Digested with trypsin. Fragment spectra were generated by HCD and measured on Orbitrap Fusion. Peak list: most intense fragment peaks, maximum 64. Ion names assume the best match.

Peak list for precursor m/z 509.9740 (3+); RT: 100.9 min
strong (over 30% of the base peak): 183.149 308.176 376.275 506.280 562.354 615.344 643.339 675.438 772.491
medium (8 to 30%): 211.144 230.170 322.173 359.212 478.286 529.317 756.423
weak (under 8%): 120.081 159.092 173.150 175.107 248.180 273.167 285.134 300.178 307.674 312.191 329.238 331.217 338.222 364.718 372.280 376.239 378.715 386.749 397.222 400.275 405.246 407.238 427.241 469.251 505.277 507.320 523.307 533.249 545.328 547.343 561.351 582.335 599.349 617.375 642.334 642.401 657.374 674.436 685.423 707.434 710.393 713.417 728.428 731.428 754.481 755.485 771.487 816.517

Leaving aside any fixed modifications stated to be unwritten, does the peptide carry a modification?
Yes, report a TMT 6/10/11-plex tag on the N-terminus and a TMT 6/10/11-plex tag on K8.

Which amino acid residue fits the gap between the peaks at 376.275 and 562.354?
The distance between the peaks is 186.079, which fits the residue mass of tryptophan (W), 186.079.

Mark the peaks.
y(1)+ 376.28
y(2)+ 562.35
y(3)+ 675.44
y(3)++ 338.22
y(4)+ 772.49
y(4)++ 386.75
b(1)+ 359.21
b(2)+ 506.28
b(3)+ 643.34
b(3)++ 322.17
b(4)+ 756.42
b(4)++ 378.72
b(5)++ 427.24
y(2)-NH3+ 545.33
y(2)-NH3++ 273.17
y(4)-H2O+ 754.48
a(1)+ 331.22
a(2)+ 478.29
a(3)+ 615.34
a(4)+ 728.43
internal LP-CO 183.15
internal LP 211.14
internal FH 285.13
internal PLW 397.22
imm F 120.08
imm W 159.09
intact tag 230.17

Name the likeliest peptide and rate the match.
[+229.1629]-EFHLPLWK[+229.1629]
Conf.: very strong, 99%
Close rivals: -

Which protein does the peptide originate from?
Alpha-mannosidase (LManV, Q9VLI0), residues 835 to 842.

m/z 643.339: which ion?
The peak at m/z 643.339 comes from b(3)+, that is, the first 3 residues (EFH), charge 1+.

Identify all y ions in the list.
y1, y2, y3 and y4.